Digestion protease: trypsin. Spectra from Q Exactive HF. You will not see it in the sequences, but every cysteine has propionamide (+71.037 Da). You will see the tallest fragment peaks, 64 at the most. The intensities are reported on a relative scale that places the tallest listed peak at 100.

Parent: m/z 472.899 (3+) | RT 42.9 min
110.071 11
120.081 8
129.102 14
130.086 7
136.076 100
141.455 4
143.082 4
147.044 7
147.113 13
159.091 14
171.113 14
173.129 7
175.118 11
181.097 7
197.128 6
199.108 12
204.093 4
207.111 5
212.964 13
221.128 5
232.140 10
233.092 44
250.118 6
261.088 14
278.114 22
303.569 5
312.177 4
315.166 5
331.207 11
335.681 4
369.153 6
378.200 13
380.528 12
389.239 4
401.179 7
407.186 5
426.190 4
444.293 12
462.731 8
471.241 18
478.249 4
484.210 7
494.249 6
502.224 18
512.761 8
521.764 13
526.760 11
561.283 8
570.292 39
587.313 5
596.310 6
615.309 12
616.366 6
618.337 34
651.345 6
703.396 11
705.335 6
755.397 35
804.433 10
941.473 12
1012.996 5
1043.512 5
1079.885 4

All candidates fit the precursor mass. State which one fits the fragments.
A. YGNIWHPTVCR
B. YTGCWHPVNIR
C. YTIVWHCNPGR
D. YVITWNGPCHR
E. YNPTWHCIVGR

Answer: E, YNPTWHCIVGR.

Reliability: 0.99
Fragment assignments:
y1 175.118
y2 232.140
y3 331.207
y4 444.293
y5 618.337
y6 755.397
y6²⁺ 378.200
y7 941.473
y7²⁺ 471.241
y8²⁺ 521.764
y9²⁺ 570.292
y9³⁺ 380.528
b2 278.114
y7-NH3²⁺ 462.731
y8-H2O²⁺ 512.761
y9-H2O²⁺ 561.283
b2-NH3 261.088
a2 250.118
internal-PT-CO 171.113
internal-PT-H2O 181.097
internal-PT 199.108
imm H 110.071
imm Y 136.076
imm W 159.091